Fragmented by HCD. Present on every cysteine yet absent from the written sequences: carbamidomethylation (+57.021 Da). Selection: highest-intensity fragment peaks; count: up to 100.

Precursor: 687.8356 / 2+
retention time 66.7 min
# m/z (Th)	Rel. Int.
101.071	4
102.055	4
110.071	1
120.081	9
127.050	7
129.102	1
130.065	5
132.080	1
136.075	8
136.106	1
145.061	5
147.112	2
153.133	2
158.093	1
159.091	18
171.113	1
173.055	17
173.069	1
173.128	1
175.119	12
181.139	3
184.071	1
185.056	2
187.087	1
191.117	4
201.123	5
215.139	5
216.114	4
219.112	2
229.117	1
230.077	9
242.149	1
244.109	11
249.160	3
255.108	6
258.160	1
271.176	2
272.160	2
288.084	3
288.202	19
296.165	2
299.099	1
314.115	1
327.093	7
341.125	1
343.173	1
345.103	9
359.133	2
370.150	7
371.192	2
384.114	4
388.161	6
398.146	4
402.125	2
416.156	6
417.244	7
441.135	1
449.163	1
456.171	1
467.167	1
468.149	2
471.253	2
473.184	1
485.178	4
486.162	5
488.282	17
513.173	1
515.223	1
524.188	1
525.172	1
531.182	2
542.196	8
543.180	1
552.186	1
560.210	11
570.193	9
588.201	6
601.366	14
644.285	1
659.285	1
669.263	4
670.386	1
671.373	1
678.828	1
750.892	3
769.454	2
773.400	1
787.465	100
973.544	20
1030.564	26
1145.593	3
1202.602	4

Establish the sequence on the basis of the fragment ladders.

The precursor appears at m/z 687.8356 with charge 2+; its neutral mass is 1373.657 Da.

y ions in order from the C-terminus, measured from water plus a proton (19.018):
y1 175.119: +156.101 = R
y2 288.202: +113.083 = L/I
y3 417.244: +129.042 = E
y4 488.282: +71.038 = A
y5 601.366: +113.084 = L/I
y 787.465: +186.099 = a gap (could be W, or S + V, in either order)
y 973.544: +186.079 = W
y 1030.564: +57.020 = G
y 1145.593: +115.029 = D
Beyond the last y ion, up to the whole peptide (MH+): 229.07 = a gap (could be D + N, in either order)

b series from the N-terminal end, starting value H+ (1.007):
b2 173.055: +172.048 = a gap (could be D + G, in either order)
b3 230.077: +57.022 = G
b4 345.103: +115.026 = D
b5 402.125: +57.022 = G
b6 588.201: +186.076 = W

These steps get as far as (172.048 Da)GDGW(186.099 Da)LAELR, leaving the gaps open. L stands for leucine or isoleucine, which have the same mass.

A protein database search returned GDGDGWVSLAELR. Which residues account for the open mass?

GD accounts for the 172.048 gap (calc. 172.048).
VS accounts for the 186.099 gap (calc. 186.100).
Calculated mass 1373.658 Da; observed 1373.657 Da.

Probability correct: 0.99
Marked peaks:
- E immonium, 102.06
- a2, 145.06
- y1-NH3, 158.09
- W immonium, 159.09
- b2, 173.06
- int(SL-CO), 173.13
- y1, 175.12
- int(SL), 201.12
- int(GW-CO), 216.11
- b3, 230.08
- int(GW), 244.11
- y2-NH3, 271.18
- int(SLA), 272.16
- int(DGD), 288.08
- y2, 288.20
- b4-H2O, 327.09
- int(GWV), 343.17
- b4, 345.10
- int(DGW), 359.13
- b5-H2O, 384.11
- b5, 402.13
- int(GDGW), 416.16
- y3, 417.24
- y4-NH3, 471.25
- y4, 488.28
- a6, 560.21
- b6-H2O, 570.19
- b6, 588.20
- y5, 601.37
- b7-H2O, 669.26
- y6-H2O, 670.39
- y6-NH3, 671.37
- precursor-H2O 2+, 678.83
- y7-H2O, 769.45
- y7, 787.47
- y8, 973.54
- y9, 1030.56
- y10, 1145.59